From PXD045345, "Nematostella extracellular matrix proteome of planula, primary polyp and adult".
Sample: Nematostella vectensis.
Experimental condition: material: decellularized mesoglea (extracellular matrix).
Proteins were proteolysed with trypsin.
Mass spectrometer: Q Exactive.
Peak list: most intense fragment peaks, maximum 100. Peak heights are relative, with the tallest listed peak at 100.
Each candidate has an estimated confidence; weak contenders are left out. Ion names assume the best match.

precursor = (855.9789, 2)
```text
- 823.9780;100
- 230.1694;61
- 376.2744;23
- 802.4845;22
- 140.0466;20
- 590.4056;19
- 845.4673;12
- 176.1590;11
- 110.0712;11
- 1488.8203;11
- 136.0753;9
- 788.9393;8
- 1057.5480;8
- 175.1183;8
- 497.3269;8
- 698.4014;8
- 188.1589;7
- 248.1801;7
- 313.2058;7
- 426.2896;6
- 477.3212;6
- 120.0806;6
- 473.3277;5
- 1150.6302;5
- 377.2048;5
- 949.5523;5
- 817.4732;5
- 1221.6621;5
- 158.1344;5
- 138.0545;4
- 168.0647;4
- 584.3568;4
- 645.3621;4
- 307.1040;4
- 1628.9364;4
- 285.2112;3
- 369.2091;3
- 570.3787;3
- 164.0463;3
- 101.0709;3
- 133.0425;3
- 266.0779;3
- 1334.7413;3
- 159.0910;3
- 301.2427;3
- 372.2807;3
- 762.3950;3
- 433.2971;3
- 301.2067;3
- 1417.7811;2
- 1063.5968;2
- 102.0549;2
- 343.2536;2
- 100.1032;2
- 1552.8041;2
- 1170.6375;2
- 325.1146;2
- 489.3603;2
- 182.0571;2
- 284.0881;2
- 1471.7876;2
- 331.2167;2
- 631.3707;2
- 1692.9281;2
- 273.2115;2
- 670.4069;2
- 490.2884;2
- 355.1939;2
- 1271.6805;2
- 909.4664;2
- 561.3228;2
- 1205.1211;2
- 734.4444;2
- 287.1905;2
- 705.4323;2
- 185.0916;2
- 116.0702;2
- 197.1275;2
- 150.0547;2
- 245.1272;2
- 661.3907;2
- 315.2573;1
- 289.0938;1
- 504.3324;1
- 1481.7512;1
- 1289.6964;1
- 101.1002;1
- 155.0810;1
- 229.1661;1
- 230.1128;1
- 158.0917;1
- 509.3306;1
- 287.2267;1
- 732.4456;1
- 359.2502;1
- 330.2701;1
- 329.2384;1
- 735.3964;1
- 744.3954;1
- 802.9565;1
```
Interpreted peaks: 376.2744 is y1+ +K(tmt) | 477.3212 is y2+ +T | 590.4056 is y3+ +L | 705.4323 is y4+ +D | 802.4845 is y5+ +P | 949.5523 is y6+ +F | 1063.5968 is y7+ +N | 1150.6302 is y8+ +S | 1221.6621 is y9+ +A | 1334.7413 is y10+ +L | 377.2048 is b1+ +(tmt)-M(ox) | 490.2884 is b2+ +L | 561.3228 is b3+ +A | 762.3950 is b5+ +SN | 909.4664 is b6+ +F | 359.2502 is y1-NH3+ | 426.2896 is b2-CH4SO+ | 497.3269 is b3-CH4SO+ | 584.3568 is b4-CH4SO+ | 698.4014 is b5-CH4SO+ | 744.3954 is b5-H2O+ | 845.4673 is b6-CH4SO+ | 1057.5480 is b8-CH4SO+ | 1170.6375 is b9-CH4SO+ | 1271.6805 is b10-CH4SO+ | 823.9780 is prec-CH4SO++ | 120.0806 is imm F | 230.1694 is cleaved tag
Proposed sequence: (tmt)-M(ox)LASNFPDLTK(tmt), 99%
Chemical formula: C71[13C]8H129N15[15N]2O22S
Calculated mass: 1709.9428 Da
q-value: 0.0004
Observed mass: 1709.943 Da